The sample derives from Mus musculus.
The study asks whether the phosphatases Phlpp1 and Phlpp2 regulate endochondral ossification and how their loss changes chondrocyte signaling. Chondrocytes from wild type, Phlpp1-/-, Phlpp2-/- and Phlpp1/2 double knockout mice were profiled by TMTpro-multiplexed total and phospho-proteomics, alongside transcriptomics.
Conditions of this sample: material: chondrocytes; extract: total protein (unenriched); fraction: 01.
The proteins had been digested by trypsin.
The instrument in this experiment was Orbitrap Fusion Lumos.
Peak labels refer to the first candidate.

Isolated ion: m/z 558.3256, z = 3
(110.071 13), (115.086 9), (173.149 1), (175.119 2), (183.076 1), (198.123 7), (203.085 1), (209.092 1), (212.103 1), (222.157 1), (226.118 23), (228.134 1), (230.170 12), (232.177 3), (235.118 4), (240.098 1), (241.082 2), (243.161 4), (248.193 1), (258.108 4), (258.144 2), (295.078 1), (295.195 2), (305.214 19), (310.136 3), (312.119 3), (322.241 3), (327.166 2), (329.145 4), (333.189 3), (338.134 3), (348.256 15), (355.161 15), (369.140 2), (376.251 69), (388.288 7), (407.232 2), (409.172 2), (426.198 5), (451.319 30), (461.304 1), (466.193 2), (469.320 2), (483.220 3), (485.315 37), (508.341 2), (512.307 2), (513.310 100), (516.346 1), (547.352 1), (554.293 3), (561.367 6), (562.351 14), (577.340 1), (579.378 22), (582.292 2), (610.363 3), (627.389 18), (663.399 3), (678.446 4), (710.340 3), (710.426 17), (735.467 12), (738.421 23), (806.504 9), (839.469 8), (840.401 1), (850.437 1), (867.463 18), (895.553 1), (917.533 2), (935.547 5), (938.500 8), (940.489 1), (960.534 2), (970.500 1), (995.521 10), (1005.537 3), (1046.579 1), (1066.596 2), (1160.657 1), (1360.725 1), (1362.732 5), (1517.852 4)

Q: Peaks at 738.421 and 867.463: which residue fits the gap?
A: The match is glutamate (E): gap 129.042, residue mass 129.043.

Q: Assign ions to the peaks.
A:
m/z 451.319: y1
m/z 579.378: y2
m/z 678.446: y3
m/z 735.467: y4
m/z 806.504: y5
m/z 935.547: y6
m/z 1160.657: y8
m/z 376.251: b1
m/z 513.310: b2
m/z 610.363: b3
m/z 738.421: b4
m/z 867.463: b5
m/z 938.500: b6
m/z 995.521: b7
m/z 561.367: y2-H2O
m/z 562.351: y2-NH3
m/z 917.533: y6-H2O
m/z 1046.579: y7-NH3
m/z 850.437: b5-NH3
m/z 348.256: a1
m/z 485.315: a2
m/z 710.426: a4
m/z 839.469: a5
m/z 198.123: int PQ-CO
m/z 226.118: int PQ
m/z 228.134: int VQ
m/z 235.118: int HP
m/z 240.098: int QE-H2O
m/z 258.108: int QE
m/z 329.145: int QEA
m/z 355.161: int PQE
m/z 426.198: int PQEA
m/z 483.220: int PQEAG
m/z 582.292: int PQEAGV
m/z 110.071: imm H
m/z 305.214: intact tag

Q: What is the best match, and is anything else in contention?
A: [TMTpro]-AHPQEAGVQK[TMTpro]
Chance of being right: 0.99

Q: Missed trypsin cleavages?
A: None.